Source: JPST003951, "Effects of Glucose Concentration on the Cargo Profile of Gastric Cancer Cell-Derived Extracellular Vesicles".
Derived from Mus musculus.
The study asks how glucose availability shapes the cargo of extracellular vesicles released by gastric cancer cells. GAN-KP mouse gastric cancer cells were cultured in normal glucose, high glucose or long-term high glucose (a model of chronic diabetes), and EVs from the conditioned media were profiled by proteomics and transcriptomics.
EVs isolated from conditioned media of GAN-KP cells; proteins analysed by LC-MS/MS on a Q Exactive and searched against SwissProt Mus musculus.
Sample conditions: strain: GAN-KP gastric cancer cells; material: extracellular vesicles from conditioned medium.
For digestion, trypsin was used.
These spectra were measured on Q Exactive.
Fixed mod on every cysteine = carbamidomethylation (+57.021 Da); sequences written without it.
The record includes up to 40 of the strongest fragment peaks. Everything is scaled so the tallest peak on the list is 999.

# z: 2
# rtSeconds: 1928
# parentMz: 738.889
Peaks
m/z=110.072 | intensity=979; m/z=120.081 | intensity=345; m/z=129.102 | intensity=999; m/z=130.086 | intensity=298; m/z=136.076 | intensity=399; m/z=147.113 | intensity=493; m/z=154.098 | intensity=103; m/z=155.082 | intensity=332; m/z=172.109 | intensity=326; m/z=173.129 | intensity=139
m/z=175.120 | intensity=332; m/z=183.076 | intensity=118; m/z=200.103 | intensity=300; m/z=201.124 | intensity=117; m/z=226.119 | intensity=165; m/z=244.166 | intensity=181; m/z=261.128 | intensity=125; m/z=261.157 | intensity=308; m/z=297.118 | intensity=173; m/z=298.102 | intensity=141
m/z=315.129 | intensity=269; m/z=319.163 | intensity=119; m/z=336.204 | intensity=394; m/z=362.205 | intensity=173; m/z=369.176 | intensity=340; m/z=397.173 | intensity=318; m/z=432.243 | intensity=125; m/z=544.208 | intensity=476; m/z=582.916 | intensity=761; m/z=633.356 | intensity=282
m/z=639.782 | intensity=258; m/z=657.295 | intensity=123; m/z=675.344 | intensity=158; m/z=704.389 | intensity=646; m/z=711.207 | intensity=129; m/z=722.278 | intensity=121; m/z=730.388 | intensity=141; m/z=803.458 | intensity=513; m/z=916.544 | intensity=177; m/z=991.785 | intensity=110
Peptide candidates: {"QADVM(+15.99)IVAGTLTNK": "secure, 99%"}
Formula: C62H109N17O22S | Matched intensity: 53% | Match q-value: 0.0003
Annotation: 129.102 = y1-H2O; 130.086 = y1-NH3; 147.113 = y1; 172.109 = a2; 183.076 = b2-NH3; 200.103 = b2; 261.128 = internal-M(+15.99)I; 261.157 = y2; 297.118 = b3-H2O; 298.102 = b3-NH3; 315.129 = b3; 362.205 = y3; 397.173 = b4-NH3; 544.208 = b5-NH3; 633.356 = y6; 657.295 = b6-NH3; 704.389 = y7; 730.388 = p-NH3++; 803.458 = y8; 916.544 = y9